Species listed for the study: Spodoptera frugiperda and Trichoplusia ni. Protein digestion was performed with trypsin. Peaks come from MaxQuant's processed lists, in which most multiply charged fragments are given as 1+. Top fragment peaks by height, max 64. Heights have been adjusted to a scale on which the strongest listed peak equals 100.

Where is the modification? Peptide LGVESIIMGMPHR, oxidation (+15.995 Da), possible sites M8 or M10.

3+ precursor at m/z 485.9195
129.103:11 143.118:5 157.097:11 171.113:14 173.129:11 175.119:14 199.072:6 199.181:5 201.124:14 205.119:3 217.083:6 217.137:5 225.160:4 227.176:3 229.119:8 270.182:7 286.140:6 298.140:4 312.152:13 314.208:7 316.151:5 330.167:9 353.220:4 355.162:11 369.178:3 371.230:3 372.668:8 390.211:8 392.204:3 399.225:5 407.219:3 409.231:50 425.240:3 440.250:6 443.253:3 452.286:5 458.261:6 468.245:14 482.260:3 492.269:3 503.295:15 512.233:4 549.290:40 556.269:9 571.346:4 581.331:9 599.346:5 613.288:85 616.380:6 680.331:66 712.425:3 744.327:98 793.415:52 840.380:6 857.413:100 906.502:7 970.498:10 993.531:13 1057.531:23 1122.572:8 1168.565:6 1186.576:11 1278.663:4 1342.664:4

The peptide is LGVESIIMGM(ox)PHR, with the modification on M10. Localization to M10 is in line with y4 at 556.269 and y5 at 613.288; localization to M8 is not.

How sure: 99%
Fragment ions:
857.413  y7
744.327  y6
613.288  y5
680.331  y6-CH4SO
793.415  y7-CH4SO
409.231  y3
549.290  y5-CH4SO
1057.531  y9
171.113  b2
201.124  internal SI
175.119  y1
468.245  b5-H2O
993.531  y9-CH4SO
1186.576  y10
173.129  internal SI-CO
129.103  internal GV-CO
157.097  internal GV
970.498  y8
330.167  internal ESI
581.331  b6-H2O
556.269  y4
229.119  internal VE
1122.572  y10-CH4SO
372.668  y6++
270.182  b3
906.502  y8-CH4SO
314.208  internal SII
199.072  internal ES-H2O
840.380  y7-NH3
1168.565  y10-H2O
286.140  internal GVE
217.083  internal ES
599.346  b6
199.181  internal II-CO
316.151  internal VES
143.118  a2
399.225  b4
1278.663  y12-CH4SO
298.140  internal VES-H2O
1342.664  y12
571.346  a6
492.269  y4-CH4SO
443.253  internal ESII
392.204  y3-NH3
205.119  y3++
712.425  b7
227.176  internal II
371.230  a4